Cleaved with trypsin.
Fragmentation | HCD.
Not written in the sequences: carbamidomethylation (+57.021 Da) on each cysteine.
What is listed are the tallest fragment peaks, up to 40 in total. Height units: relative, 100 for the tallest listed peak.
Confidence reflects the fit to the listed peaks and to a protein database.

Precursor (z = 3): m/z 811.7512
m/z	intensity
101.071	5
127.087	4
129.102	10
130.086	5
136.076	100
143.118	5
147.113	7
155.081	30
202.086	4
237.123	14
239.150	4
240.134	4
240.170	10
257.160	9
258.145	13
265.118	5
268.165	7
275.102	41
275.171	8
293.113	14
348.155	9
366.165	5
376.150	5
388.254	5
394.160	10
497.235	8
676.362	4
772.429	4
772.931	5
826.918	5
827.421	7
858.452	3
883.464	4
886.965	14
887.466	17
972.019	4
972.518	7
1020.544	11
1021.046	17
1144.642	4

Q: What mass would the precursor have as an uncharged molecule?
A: 2432.232 Da, obtained as 3 × (m/z − 1.00728).

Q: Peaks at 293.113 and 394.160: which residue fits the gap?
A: That is a gap of 101.047, so it matches threonine (T) (residue mass 101.048).

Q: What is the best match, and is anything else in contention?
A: (ac)-SYTPGIGGDSAQLAQRISSNIQK, probability 99%

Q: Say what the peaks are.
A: {"101.071": "immonium Q", "127.087": "PG-CO internal", "129.102": "y1-H2O", "130.086": "y1-NH3", "136.076": "immonium Y", "147.113": "y1", "155.081": "PG internal", "257.160": "y2-H2O", "258.145": "y2-NH3", "265.118": "a2", "268.165": "PGI internal", "275.102": "b2-H2O", "275.171": "y2", "293.113": "b2", "366.165": "a3", "376.150": "b3-H2O", "388.254": "y3", "394.160": "b3", "497.235": "PGIGGD internal", "676.362": "y6", "772.429": "y14 2+", "772.931": "y14 2+ 13C", "858.452": "y16 2+", "886.965": "y17 2+", "887.466": "y17 2+ 13C", "972.019": "y19 2+", "972.518": "y19 2+ 13C", "1020.544": "y20 2+", "1021.046": "y20 2+ 13C", "1144.642": "y10"}

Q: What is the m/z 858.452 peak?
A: m/z 858.452, ion y16 2+, the last 16 residues (GDSAQLAQRISSNIQK), charge 2+.